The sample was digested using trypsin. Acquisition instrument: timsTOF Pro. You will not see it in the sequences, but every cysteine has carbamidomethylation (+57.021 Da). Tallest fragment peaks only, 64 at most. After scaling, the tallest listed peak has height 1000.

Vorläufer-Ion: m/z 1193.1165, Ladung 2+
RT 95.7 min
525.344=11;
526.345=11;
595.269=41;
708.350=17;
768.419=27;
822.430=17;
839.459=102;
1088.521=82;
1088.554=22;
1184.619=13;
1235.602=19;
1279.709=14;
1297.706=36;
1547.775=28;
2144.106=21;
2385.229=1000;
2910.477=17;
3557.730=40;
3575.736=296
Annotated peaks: 525.344 b5 | 595.269 y5 | 708.350 y6 | 768.419 b7 | 822.430 b8-NH3 | 839.459 b8 | 1088.521 y10 | 1184.619 parent-NH3 2+ | 1235.602 y11 | 1279.709 b12-H2O | 1297.706 b12 | 2144.106 y20 | 2385.229 parent
Best match: LQGLLNEAPLTFPPADIFDEGK
Chance of being right: 0.90
Could also be: none
Modifications: none; Precursor error: -3.3 ppm; Intensity explained: 77%; Bonds covered: 8 of 21; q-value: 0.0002; Protein match: Ribosyldihydronicotinamide dehydrogenase [quinone] (LOC122146119, A0A9Q9YG40); Measured neutral mass: 2384.218 Da